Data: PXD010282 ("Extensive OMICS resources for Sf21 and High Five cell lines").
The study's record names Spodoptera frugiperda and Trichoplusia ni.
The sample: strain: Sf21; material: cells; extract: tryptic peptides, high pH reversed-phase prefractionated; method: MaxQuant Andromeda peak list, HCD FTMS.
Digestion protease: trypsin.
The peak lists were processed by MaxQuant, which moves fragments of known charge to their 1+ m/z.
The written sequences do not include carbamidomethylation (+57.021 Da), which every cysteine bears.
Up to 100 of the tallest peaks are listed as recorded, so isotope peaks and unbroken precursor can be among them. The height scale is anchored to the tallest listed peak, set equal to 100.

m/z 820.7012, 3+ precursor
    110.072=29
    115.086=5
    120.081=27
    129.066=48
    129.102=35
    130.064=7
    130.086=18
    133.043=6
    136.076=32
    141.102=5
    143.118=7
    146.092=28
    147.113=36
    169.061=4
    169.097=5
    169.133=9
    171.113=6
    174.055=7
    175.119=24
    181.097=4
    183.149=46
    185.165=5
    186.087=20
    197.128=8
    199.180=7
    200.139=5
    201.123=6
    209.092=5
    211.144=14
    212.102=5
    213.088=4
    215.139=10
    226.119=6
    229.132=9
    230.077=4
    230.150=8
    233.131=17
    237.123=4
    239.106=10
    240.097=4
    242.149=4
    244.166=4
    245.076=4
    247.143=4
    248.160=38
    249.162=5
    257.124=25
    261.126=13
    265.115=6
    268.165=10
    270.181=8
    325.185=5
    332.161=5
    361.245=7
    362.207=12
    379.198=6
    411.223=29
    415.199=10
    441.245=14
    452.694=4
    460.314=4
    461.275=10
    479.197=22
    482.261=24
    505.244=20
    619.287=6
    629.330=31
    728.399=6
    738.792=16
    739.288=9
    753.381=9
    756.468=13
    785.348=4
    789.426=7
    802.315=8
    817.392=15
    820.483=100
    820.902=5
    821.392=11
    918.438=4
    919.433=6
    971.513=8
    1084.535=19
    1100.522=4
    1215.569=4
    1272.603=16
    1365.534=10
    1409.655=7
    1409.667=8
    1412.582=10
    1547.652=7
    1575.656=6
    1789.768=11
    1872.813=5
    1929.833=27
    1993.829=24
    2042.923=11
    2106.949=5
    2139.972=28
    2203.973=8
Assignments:
147.11,y1
248.16,y2
411.22,y3
482.26,y4
629.33,y5
728.40,y6
1084.54,y10
1215.57,y11
1272.60,y12
1409.67,y13
785.35,y14^2
1789.77,y16
1993.83,y18
2203.97,y20
129.07,b2
257.12,b3
129.10,y1-H2O
130.09,y1-NH3
230.15,y2-H2O
1872.81,y17-CH4SO
1929.83,y18-CH4SO
2042.92,y19-CH4SO
2139.97,y20-CH4SO
240.10,b3-NH3
229.13,a3
268.17,internal PLG
415.20,internal PLGM[Oxidation]
110.07,imm. H
120.08,imm. F
133.04,imm. C(cam)
136.08,imm. Y
249.16,y2 M+1
Sequence: AGQPLGM[Oxidation]GYCHGMGGNQVFAYTK
Confidence in the match: 99%
Modified residues: oxidation on M7
Molecular formula: C106H158N30O32S3
Precursor error: -0.1 ppm
Matched intensity: 46%
Bonds covered: 15 of 22
Neutral mass: 2459.082 Da